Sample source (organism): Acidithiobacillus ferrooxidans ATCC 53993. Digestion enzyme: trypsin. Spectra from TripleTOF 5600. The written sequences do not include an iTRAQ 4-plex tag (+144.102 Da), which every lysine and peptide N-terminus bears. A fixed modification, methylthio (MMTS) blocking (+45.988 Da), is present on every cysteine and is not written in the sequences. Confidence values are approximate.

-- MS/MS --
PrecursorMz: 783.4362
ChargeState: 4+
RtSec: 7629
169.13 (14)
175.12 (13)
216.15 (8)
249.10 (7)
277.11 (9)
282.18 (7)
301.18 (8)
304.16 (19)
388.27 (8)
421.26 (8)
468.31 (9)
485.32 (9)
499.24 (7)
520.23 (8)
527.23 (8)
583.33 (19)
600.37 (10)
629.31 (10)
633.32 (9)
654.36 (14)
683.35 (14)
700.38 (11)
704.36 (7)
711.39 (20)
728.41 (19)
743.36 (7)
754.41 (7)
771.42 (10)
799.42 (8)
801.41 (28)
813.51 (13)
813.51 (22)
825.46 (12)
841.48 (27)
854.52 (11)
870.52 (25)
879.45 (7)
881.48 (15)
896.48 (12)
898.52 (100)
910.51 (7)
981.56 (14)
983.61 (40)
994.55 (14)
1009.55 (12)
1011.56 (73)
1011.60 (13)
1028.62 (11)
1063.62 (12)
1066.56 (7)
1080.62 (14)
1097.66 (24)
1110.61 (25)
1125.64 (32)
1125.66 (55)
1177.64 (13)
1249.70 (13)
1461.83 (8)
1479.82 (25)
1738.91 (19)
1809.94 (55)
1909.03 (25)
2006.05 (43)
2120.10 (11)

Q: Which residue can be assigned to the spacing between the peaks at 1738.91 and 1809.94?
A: Difference 71.03, in line with alanine (A) (residue mass 71.04).

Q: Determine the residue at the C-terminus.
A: R, arginine.

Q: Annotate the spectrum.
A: 898.52: b8, 1011.56: y9, 1125.66: b10, 1809.94: y17, 2006.05: y19, 983.61: a9, 801.41: y7, 841.48: b7, 1110.61: y10, 870.52: a8, 1479.82: y13, 1909.03: y18, 711.39: b6-NH3, 1738.91: y16, 583.33: b4-NH3, 304.16: y2, 728.41: b6, 654.36: b5-NH3, 994.55: y19-H2O++, 813.51: a7, 175.12: y1, 1011.60: b9, 1249.70: b24++, 896.48: y8-H2O, 2120.10: y20, 633.32: y5, 485.32: b3, 468.31: b3-NH3, 216.15: b1, 421.26: b7++, 520.23: y4, 1461.83: y13-H2O, 704.36: y6, 282.18: int(LPA)

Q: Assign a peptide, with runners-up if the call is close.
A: AIRDAGLGLNPVAGSDNVRVPLPALSEER
Confidence in the match: 99%
Other candidates: none found

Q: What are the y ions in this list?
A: y1, y2, y4, y5, y6, y7, y9, y10, y13, y16, y17, y18, y19 and y20.